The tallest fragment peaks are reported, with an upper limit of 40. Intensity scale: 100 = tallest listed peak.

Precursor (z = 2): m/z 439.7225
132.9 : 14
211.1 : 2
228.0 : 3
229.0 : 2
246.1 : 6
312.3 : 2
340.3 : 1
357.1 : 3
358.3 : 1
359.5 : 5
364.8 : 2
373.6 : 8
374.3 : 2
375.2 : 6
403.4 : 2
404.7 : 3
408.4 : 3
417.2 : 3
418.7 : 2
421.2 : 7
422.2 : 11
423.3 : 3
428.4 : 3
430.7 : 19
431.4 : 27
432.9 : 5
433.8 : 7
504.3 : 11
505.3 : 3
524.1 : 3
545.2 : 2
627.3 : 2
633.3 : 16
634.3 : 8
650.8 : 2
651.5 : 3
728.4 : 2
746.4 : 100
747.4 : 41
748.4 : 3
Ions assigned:
mz,ion
746.4,b6
747.4,b6 13C
430.7,p-H2O 2+
633.3,b5
132.9,y1
504.3,y4 or b4
634.3,b5 13C
373.6,b6 2+
246.1,y2
651.5,y5
211.1,b2-NH3
728.4,b6-H2O
Top candidate: ARFEELN, very strong
Modifications: none | Molecular formula: C38H59N11O13 | Calculated monoisotopic mass: 877.4294 Da | Error: +1.2 ppm | Matched intensity: 66% | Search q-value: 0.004 | Neutral mass: 877.430 Da | Termini: one end was not made by the enzyme

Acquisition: Species sampled: Homo sapiens. The digest was prepared with trypsin. Instrument = LTQ Orbitrap Velos; fragmentation = CID. MS2 resolution: low (0.5 m/z tolerance).